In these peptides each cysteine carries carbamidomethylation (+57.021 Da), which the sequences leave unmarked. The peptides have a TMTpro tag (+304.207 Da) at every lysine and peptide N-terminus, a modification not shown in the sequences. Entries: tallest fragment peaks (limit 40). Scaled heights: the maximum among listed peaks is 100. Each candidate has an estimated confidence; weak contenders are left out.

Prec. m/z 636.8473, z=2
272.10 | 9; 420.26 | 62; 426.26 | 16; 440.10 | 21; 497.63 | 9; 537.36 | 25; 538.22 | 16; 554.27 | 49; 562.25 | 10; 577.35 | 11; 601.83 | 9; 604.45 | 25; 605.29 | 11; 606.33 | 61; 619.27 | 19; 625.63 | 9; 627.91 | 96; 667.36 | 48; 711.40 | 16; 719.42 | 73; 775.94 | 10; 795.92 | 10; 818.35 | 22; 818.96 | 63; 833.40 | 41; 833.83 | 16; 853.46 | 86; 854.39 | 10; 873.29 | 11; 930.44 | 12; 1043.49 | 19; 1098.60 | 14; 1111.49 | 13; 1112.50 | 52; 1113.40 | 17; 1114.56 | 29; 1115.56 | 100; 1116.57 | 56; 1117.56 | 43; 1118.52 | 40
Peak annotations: 627.91 is precursor-18^2 | 853.46 is y9 | 719.42 is b4 | 420.26 is b1 | 606.33 is b3 | 554.27 is y6 | 667.36 is y7 | 537.36 is y6-17 | 1098.60 is b9 | 930.44 is b7 | 854.39 is y9 isotope
Ranked matches:
1. DGEIPGGPAR | high
Molecular formula: C48[13C]7H90N14[15N]2O18 | Calculated mass: 1271.6795 Da | Error: +0.5 ppm | Share of listed intensity explained: 43% | Backbone bonds with an ion: 5 of 9 | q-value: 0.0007 | Protein's organism: Streptomyces formicae | Order not fixed by the main ion series: G2-E3, P5-G7, P8-A9

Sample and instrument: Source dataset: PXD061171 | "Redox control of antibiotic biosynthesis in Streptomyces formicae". The analysed material came from Streptomyces formicae. The sample: material: whole-cell biomass; medium: SFM agar; time: 5 days growth. Peptides were generated by digestion with trypsin. How were the spectra acquired? On Orbitrap Eclipse, using CID. MS2 resolution: low (0.5 m/z tolerance).